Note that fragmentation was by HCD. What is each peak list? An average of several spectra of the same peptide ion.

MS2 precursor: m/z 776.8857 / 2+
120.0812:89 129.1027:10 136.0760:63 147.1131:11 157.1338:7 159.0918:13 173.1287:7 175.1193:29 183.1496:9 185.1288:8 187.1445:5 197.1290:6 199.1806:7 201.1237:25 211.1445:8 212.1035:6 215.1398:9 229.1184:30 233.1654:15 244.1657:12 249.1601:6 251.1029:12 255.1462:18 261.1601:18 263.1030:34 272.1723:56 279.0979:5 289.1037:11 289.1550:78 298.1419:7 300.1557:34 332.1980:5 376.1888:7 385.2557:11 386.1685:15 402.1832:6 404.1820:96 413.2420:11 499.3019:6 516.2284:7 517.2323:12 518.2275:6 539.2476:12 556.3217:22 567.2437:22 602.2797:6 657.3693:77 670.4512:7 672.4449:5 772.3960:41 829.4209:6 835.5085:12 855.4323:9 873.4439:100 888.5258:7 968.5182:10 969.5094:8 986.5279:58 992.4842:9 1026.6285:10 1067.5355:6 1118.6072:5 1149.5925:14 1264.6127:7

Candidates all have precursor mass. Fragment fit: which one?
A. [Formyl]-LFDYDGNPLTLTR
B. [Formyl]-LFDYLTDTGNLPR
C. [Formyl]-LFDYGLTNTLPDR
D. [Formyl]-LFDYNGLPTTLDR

B = [Formyl]-LFDYLTDTGNLPR.

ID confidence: very strong
Interpreted peaks:
m/z 120.0812: imm(F)
m/z 136.0760: imm(Y)
m/z 175.1193: y(1)
m/z 183.1496: internal LP-CO
m/z 187.1445: internal LT-CO
m/z 197.1290: internal LT-H2O
m/z 211.1445: internal LP
m/z 215.1398: internal LT
m/z 251.1029: internal DY-CO
m/z 255.1462: y(2)-NH3
m/z 261.1601: a(2)
m/z 263.1030: internal FD
m/z 272.1723: y(2)
m/z 279.0979: internal DY
m/z 289.1550: b(2)
m/z 376.1888: a(3)
m/z 385.2557: y(3)
m/z 386.1685: b(3)-H2O
m/z 404.1820: b(3)
m/z 499.3019: y(4)
m/z 539.2476: a(4)
m/z 556.3217: y(5)
m/z 567.2437: b(4)
m/z 657.3693: y(6)
m/z 772.3960: y(7)
m/z 855.4323: y(8)-H2O
m/z 873.4439: y(8)
m/z 968.5182: y(9)-H2O
m/z 969.5094: y(9)-NH3
m/z 986.5279: y(9)
m/z 1149.5925: y(10)
m/z 1264.6127: y(11)